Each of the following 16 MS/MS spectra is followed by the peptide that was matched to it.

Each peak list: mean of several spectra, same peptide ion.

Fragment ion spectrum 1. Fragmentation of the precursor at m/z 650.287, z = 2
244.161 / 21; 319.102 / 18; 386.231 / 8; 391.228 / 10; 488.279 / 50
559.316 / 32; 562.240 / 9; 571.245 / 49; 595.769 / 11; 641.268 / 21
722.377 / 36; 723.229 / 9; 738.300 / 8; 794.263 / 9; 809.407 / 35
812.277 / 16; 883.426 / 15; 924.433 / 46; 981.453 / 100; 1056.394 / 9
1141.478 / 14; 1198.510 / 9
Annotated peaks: 244.161 is y2, 391.228 is y3, 488.279 is y4, 559.316 is y5, 722.377 is y6, 809.407 is y7, 924.433 is y8, 981.453 is y9, 1141.478 is y10, 571.245 is y10++, 1198.510 is y11, 319.102 is b3, 812.277 is b8, 1056.394 is b10, 562.240 is y10-H2O++, 723.229 is b7-H2O, 794.263 is b8-H2O, 641.268 is p-H2O++
Potential peptides:
#1 TGC[+57.0215]GN[+0.9840]SYAPFPK, 99%
Calculated mass: 1298.5601 Da
Matched intensity: 92%
Cleavages seen: 10 of 11

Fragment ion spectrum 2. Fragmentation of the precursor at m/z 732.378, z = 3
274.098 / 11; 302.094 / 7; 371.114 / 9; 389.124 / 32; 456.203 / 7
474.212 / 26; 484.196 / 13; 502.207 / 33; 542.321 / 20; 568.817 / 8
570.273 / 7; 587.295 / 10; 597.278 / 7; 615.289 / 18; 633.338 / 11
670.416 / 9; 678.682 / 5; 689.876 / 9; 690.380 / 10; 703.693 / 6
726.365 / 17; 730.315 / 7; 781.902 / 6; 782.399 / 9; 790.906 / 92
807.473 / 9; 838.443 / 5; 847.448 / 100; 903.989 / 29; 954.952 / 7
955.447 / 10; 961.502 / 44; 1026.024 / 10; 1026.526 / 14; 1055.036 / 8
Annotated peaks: 542.321 is y5, 670.416 is y6, 807.473 is y7, 568.817 is y10++, 633.338 is y11++, 689.876 is y12++, 790.906 is y14++, 847.448 is y15++, 903.989 is y16++, 961.502 is y17++, 1026.024 is y18++, 274.098 is b3, 389.124 is b4, 502.207 is b5, 615.289 is b6, 730.315 is b7, 781.902 is y14-H2O++, 782.399 is y14-NH3++, 838.443 is y15-H2O++, 371.114 is b4-H2O, 484.196 is b5-H2O, 597.278 is b6-H2O, 474.212 is a5, 587.295 is a6, 726.365 is p-H2O+++, 302.094 is int GED, 690.380 is y12++ M+1, 1026.526 is y18++ M+1
Potential peptides:
#1 SGEDLLDSIESLEHKPGQLK, 99%
Calculated mass: 2194.1117 Da
Matched intensity: 92%
Cleavages seen: 12 of 19

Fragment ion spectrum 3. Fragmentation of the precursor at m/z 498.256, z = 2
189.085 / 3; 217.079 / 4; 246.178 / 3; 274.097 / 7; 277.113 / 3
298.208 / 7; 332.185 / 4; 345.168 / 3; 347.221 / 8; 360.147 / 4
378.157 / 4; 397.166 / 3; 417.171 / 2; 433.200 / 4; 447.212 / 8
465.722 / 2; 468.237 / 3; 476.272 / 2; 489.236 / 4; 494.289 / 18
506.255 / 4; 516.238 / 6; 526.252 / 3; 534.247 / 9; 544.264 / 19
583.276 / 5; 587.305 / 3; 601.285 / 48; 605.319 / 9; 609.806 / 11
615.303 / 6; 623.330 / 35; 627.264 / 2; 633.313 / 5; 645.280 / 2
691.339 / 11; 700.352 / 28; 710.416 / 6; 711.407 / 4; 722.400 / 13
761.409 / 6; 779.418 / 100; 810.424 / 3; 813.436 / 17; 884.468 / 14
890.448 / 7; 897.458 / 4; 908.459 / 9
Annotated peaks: 246.178 is y2, 347.221 is y3, 494.289 is y4, 623.330 is y5, 722.400 is y6, 779.418 is y7, 908.459 is y8, 217.079 is b2, 274.097 is b3, 476.272 is y4-H2O, 605.319 is y5-H2O, 761.409 is y7-H2O, 890.448 is y8-H2O, 189.085 is a2, 277.113 is int EF, 360.147 is int EFT-H2O, 378.157 is int EFT, 433.200 is int GVEF
Potential peptides:
#1 SEGVEFTVK, 99%
Calculated mass: 994.4971 Da
Matched intensity: 50%
Cleavages seen: 7 of 8

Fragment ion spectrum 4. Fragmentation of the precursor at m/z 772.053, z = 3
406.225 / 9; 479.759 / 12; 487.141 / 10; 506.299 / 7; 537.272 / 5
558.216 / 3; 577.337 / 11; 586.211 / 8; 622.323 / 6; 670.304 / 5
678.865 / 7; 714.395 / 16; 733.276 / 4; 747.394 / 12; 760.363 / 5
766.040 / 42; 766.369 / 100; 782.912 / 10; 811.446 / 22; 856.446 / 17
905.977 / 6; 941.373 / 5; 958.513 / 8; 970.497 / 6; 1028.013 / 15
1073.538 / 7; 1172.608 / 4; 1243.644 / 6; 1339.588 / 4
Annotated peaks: 506.299 is y4, 577.337 is y5, 714.395 is y6, 811.446 is y7, 406.225 is y7++, 958.513 is y8, 479.759 is y8++, 1073.538 is y9, 537.272 is y9++, 1172.608 is y10, 1243.644 is y11, 622.323 is y11++, 678.865 is y12++, 747.394 is y13++, 782.912 is y14++, 856.446 is y15++, 905.977 is y16++, 970.497 is y17++, 1028.013 is y18++, 487.141 is b4-NH3, 586.211 is b5-NH3, 733.276 is b6-NH3, 941.373 is b8-NH3, 1339.588 is b12-NH3, 766.040 is p-H2O+++, 766.369 is p-NH3+++
Potential peptides:
#1 QMDEVFAHLAVDFPHAAFLR, 99%
Calculated mass: 2313.1365 Da
Matched intensity: 96%
Cleavages seen: 15 of 19

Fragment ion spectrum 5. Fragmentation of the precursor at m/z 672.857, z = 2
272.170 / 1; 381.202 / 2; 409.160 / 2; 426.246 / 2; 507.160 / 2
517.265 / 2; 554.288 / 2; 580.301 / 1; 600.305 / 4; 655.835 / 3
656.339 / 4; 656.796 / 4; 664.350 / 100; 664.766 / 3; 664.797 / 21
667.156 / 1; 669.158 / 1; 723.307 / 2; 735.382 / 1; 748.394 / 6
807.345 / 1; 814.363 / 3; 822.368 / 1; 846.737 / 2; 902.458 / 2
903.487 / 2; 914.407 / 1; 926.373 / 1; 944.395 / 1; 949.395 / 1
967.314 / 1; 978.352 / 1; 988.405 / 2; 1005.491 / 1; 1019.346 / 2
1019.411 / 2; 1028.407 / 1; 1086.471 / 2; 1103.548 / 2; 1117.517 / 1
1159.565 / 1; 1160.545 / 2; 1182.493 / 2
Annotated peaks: 381.202 is y3, 664.350 is y5, 735.382 is y6, 1103.548 is y9, 600.305 is y10-NH3++
Potential peptides:
#1 QLDRPAPWFSK, 90%
Calculated mass: 1343.6986 Da
Matched intensity: 54%
Cleavages seen: 4 of 10

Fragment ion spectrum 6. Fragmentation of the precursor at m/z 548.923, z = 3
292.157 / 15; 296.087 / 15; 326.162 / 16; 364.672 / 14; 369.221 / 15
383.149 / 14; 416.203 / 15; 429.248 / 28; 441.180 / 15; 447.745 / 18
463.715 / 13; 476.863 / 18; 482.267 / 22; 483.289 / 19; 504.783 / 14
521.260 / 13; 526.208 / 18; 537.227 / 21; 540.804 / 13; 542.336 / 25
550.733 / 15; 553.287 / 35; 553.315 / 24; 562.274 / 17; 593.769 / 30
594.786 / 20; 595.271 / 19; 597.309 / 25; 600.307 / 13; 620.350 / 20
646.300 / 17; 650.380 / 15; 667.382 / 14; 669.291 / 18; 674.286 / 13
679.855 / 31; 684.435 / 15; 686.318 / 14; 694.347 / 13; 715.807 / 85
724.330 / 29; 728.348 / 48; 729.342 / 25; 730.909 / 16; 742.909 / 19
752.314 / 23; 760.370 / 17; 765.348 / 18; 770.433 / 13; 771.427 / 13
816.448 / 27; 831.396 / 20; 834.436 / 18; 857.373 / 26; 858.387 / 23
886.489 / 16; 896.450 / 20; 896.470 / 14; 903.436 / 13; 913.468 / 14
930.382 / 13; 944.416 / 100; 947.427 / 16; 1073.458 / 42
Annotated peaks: 482.267 is y4, 597.309 is y5, 728.348 is y6, 364.672 is y6++, 857.373 is y7, 944.416 is y8, 1073.458 is y9, 537.227 is y9++, 593.769 is y10++, 715.807 is y12++, 463.715 is y8-H2O++, 441.180 is b4-H2O, 729.342 is y6 M+1, 858.387 is y7 M+1
Potential peptides:
#1 TIDELESEMDHLGR, 99%
Calculated mass: 1643.7461 Da
Matched intensity: 35%
Cleavages seen: 8 of 13

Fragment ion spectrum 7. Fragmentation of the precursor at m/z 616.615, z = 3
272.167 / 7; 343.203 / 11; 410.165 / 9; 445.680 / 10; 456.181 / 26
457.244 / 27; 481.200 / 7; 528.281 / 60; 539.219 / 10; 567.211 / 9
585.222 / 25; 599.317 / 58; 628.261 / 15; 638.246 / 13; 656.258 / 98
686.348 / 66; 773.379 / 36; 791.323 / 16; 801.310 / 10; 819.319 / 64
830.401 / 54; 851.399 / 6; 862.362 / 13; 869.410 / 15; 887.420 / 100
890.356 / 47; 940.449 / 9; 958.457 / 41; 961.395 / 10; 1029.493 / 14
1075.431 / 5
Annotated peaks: 272.167 is y2, 343.203 is y3, 457.244 is y4, 528.281 is y5, 599.317 is y6, 686.348 is y7, 773.379 is y8, 830.401 is y9, 887.420 is y10, 958.457 is y11, 1029.493 is y12, 456.181 is b4, 585.222 is b5, 656.258 is b6, 819.319 is b7, 890.356 is b8, 961.395 is b9, 1075.431 is b11, 869.410 is y10-H2O, 940.449 is y11-H2O, 567.211 is b5-H2O, 638.246 is b6-H2O, 801.310 is b7-H2O, 628.261 is a6, 791.323 is a7, 862.362 is a8
Potential peptides:
#1 PWGDEAYAAGGSSAANAPR, 99%
Calculated mass: 1846.8234 Da
Matched intensity: 95%
Cleavages seen: 14 of 18

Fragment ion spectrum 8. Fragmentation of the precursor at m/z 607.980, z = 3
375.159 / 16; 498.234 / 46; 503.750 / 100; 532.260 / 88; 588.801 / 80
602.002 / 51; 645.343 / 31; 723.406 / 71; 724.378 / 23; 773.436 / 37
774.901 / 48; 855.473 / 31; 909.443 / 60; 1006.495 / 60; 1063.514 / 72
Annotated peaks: 498.234 is y4, 909.443 is y8, 1006.495 is y9, 503.750 is y9++, 1063.514 is y10, 532.260 is y10++, 588.801 is y11++, 645.343 is y12++, 724.378 is y14++, 774.901 is y15++, 375.159 is b3
Potential peptides:
#1 SWTGTIIGPPNTVHEGR, 99%
Calculated mass: 1820.9169 Da
Matched intensity: 77%
Cleavages seen: 8 of 16

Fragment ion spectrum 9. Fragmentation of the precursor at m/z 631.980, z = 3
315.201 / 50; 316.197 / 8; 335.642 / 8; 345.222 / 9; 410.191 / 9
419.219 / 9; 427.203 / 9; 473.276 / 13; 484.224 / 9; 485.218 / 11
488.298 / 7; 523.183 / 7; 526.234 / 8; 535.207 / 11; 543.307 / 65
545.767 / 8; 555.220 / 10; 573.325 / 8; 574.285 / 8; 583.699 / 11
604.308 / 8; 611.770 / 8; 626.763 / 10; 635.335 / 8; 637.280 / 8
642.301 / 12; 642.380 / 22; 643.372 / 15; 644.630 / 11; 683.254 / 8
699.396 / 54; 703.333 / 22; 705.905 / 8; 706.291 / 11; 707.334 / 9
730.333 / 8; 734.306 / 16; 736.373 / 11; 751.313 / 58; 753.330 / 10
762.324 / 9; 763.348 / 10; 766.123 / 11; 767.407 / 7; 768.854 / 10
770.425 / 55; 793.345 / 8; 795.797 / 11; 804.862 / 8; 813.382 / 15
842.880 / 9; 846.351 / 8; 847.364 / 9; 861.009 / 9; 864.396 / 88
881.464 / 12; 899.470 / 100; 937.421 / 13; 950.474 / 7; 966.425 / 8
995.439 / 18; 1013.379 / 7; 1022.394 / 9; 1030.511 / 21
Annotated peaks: 315.201 is y3, 543.307 is y5, 642.380 is y6, 699.396 is y7, 770.425 is y8, 899.470 is y9, 1030.511 is y10, 637.280 is b5, 751.313 is b6, 864.396 is b7, 995.439 is b8, 626.763 is b11++, 881.464 is y9-H2O, 734.306 is b6-NH3, 847.364 is b7-NH3, 643.372 is y6 M+1
Potential peptides:
#1 TDKYENLMEAGVIDPAK, 99%
Calculated mass: 1892.9190 Da
Matched intensity: 57%
Cleavages seen: 9 of 16

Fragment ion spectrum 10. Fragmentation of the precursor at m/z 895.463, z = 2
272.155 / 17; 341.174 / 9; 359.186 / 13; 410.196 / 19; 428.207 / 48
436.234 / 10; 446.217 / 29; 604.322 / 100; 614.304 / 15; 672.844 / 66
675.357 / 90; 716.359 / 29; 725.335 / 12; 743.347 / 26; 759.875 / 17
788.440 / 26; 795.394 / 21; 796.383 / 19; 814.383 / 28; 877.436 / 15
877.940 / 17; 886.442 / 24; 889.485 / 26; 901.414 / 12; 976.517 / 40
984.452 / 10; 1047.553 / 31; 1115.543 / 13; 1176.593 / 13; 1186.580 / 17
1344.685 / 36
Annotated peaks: 436.234 is y4, 604.322 is y6, 675.357 is y7, 788.440 is y8, 889.485 is y9, 976.517 is y10, 1047.553 is y11, 1176.593 is y12, 1344.685 is y14, 672.844 is y14++, 716.359 is y15++, 759.875 is y16++, 795.394 is y17++, 272.155 is b3, 359.186 is b4, 446.217 is b5, 614.304 is b7, 743.347 is b8, 814.383 is b9, 901.414 is b10, 1115.543 is b12, 1186.580 is b13, 341.174 is b4-H2O, 428.207 is b5-H2O, 725.335 is b8-H2O, 984.452 is b11-H2O, 886.442 is p-H2O++
Potential peptides:
#1 SLASSPAEASTIAPATSTK, 99%
Calculated mass: 1788.9105 Da
Matched intensity: 92%
Cleavages seen: 12 of 18

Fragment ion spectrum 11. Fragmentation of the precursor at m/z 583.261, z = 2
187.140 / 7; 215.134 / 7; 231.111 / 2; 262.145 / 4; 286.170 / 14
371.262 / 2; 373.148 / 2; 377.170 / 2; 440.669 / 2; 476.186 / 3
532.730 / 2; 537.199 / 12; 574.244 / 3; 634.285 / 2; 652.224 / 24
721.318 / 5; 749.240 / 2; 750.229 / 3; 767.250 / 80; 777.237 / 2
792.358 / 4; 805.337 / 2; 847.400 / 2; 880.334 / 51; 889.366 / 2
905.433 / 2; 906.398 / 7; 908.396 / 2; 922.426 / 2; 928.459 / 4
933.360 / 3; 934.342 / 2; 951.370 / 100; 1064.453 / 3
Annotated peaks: 262.145 is y2, 377.170 is y3, 537.199 is y4, 652.224 is y5, 767.250 is y6, 880.334 is y7, 440.669 is y7++, 951.370 is y8, 476.186 is y8++, 1064.453 is y9, 532.730 is y9++, 215.134 is b2, 286.170 is b3, 749.240 is y6-H2O, 750.229 is y6-NH3, 933.360 is y8-H2O, 934.342 is y8-NH3, 187.140 is a2, 574.244 is p-H2O++
Potential peptides:
#1 TLAIDDC[+57.0215]DSR, 99%
Calculated mass: 1164.5081 Da
Matched intensity: 89%
Cleavages seen: 8 of 9

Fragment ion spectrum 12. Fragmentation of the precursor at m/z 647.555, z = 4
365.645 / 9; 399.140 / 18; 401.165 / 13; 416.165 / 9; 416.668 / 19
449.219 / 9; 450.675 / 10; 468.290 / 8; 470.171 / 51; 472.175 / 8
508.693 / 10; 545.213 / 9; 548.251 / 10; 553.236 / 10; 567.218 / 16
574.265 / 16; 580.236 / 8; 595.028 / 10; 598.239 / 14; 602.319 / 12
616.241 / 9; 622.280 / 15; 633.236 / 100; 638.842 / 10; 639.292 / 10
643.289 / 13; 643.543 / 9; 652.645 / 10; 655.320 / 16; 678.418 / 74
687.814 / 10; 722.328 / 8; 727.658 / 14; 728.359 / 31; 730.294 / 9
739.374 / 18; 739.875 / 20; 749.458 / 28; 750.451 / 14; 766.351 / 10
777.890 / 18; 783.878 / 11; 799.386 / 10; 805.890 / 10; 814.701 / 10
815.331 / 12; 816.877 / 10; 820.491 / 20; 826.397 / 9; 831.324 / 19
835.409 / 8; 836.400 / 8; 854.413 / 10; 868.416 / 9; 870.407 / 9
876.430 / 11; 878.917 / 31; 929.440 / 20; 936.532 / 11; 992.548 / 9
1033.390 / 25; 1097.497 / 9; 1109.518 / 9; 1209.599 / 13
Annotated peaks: 876.430 is y8, 622.280 is y11++, 728.359 is y13++, 777.890 is y14++, 835.409 is y15++, 878.917 is y16++, 929.440 is y17++, 399.140 is b3, 470.171 is b4, 633.236 is b5, 730.294 is b6, 365.645 is b6++, 831.324 is b7, 416.165 is b7++, 1033.390 is b9, 1097.497 is y10-NH3, 826.397 is y15-H2O++, 870.407 is y16-NH3++, 450.675 is b8-H2O++, 643.289 is p-NH3++++, 401.165 is int PTSD, 643.543 is p-NH3++++ M+1
Potential peptides:
#1 TC[+57.0215]HAYPTSDVVIETHKEEELTGA, 90%
Calculated mass: 2586.1908 Da
Matched intensity: 44%
Cleavages seen: 10 of 22

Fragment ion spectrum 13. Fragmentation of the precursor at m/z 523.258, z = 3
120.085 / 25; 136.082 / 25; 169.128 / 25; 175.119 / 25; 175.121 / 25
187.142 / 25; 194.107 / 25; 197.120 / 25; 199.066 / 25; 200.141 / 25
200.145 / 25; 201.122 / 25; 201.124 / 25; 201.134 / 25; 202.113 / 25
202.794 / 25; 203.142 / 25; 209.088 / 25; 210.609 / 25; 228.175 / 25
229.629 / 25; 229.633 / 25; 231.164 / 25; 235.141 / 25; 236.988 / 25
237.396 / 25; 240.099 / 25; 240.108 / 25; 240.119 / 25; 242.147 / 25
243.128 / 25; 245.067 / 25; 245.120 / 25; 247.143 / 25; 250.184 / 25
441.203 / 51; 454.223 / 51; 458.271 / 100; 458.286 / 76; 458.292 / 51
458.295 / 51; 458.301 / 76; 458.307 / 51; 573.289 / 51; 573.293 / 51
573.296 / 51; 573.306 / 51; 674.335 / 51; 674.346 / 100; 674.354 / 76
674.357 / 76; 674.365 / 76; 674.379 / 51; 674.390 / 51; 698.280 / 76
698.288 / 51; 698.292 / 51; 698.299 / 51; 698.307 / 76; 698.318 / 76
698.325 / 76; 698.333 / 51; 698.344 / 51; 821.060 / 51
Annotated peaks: 175.119 is y1, 458.271 is y4, 229.633 is y4++, 573.296 is y5, 674.346 is y6, 454.223 is b4, 698.299 is b6, 245.120 is y2-NH3, 240.099 is b2-H2O
Potential peptides:
#1 QEPVDEPVTDPVSR, 90%
Calculated mass: 1566.7526 Da
Matched intensity: 17%
Cleavages seen: 6 of 13

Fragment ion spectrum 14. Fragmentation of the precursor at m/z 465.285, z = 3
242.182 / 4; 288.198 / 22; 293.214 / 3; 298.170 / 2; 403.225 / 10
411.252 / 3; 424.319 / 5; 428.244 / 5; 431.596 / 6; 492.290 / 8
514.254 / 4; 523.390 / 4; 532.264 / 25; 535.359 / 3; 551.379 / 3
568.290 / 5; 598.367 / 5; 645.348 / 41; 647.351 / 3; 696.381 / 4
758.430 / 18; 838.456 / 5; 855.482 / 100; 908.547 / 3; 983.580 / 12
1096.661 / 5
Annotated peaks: 288.198 is y2, 403.225 is y3, 532.264 is y4, 645.348 is y5, 758.430 is y6, 855.482 is y7, 428.244 is y7++, 983.580 is y8, 492.290 is y8++, 1096.661 is y9, 598.367 is y10++, 431.596 is y11+++, 298.170 is b3, 411.252 is b4, 514.254 is y4-H2O, 838.456 is y7-NH3, 242.182 is int LK, 535.359 is int PVLKP, 568.290 is int PLLED
Potential peptides:
#1 TPVLKPLLEDLR, 99%
Calculated mass: 1392.8341 Da
Matched intensity: 92%
Cleavages seen: 10 of 11

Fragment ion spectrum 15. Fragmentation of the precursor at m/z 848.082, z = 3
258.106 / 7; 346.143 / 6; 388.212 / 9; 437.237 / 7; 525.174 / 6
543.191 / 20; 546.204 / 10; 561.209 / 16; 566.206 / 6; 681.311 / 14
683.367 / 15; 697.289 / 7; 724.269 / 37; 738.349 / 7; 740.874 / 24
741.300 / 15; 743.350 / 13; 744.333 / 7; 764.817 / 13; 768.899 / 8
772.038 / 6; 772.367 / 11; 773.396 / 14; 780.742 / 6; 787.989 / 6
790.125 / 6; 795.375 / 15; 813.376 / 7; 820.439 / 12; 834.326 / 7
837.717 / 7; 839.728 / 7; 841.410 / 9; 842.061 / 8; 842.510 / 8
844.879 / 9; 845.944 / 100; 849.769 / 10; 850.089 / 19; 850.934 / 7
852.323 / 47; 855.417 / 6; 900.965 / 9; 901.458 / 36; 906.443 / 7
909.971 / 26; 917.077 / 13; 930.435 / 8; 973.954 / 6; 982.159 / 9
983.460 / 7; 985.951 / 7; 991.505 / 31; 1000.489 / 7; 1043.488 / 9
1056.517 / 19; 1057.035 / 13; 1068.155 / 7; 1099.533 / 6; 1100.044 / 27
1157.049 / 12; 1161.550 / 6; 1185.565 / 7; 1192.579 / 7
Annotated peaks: 683.367 is y13++, 740.874 is y14++, 845.944 is y16++, 909.971 is y17++, 991.505 is y18++, 1099.533 is y20++, 1157.049 is y21++, 1192.579 is y22++, 795.375 is y22+++, 561.209 is b6, 724.269 is b7, 852.323 is b8, 900.965 is y17-H2O++, 901.458 is y17-NH3++, 543.191 is b6-H2O, 834.326 is b8-H2O, 842.061 is p-H2O+++, 258.106 is int AAD
Potential peptides:
#1 SAADSEYQPLN[+0.9840]GLDPTTHAELALK, 90%
Calculated mass: 2541.2235 Da
Matched intensity: 49%
Cleavages seen: 8 of 23

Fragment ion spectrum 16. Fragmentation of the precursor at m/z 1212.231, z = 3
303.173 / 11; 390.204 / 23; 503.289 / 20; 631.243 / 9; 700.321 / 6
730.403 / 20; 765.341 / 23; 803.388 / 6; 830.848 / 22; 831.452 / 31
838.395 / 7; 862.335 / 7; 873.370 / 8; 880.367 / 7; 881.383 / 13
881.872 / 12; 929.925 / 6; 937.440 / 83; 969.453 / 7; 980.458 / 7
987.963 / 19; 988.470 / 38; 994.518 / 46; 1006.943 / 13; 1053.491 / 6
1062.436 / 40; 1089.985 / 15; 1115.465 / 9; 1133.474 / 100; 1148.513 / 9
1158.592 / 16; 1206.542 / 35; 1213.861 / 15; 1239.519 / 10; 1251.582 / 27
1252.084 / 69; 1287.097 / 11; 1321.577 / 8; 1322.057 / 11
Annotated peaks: 303.173 is y2, 390.204 is y3, 503.289 is y4, 730.403 is y6, 831.452 is y7, 994.518 is y8, 838.395 is y14++, 937.440 is y16++, 987.963 is y17++, 1053.491 is y18++, 1251.582 is y22++, 1287.097 is y23++, 631.243 is b6, 862.335 is b9, 1062.436 is b11, 1133.474 is b12, 1115.465 is b12-H2O, 1206.542 is p-NH3+++, 988.470 is y17++ M+1, 1252.084 is y22++ M+1
Potential peptides:
#1 TNC[+57.0215]PASGSSSLAPLDAMTPTAFDNAYYTNLLSQR, 90%
Calculated mass: 3633.6716 Da
Matched intensity: 74%
Cleavages seen: 14 of 33

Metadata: The analysed material came from Zea mays. Fragmentation was done with CID.